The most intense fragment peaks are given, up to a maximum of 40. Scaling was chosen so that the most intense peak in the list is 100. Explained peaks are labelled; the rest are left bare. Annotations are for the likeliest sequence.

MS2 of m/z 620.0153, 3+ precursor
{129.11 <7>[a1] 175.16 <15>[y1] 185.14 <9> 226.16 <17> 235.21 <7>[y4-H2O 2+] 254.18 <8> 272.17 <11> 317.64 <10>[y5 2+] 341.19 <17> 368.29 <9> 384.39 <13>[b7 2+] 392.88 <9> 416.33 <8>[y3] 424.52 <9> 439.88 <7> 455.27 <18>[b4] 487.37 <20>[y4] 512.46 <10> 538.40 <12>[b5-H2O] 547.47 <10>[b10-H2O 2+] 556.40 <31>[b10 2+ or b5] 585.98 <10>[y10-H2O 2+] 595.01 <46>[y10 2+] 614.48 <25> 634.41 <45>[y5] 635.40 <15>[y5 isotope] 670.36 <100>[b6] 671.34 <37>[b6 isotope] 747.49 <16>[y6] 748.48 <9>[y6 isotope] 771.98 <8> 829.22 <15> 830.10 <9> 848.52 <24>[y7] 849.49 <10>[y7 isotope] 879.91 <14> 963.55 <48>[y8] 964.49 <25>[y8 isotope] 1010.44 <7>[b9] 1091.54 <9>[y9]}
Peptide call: RQAVTNPQN(+0.98)TLFAIKR (prob. 0.95)
PTMs: deamidation on N9 | Theoretical neutral mass: 1857.0221 Da | Precursor mass error: +1.1 ppm | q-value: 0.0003 | Measured neutral mass: 1857.024 Da | Order not shown by the fragments: R1-V4, T5-N6, I14-K15

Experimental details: Proteins were proteolysed with trypsin. Peptides were fragmented with HCD and the spectra were recorded on Orbitrap Fusion. Fragments were measured at unit resolution, so match them within 0.5 m/z.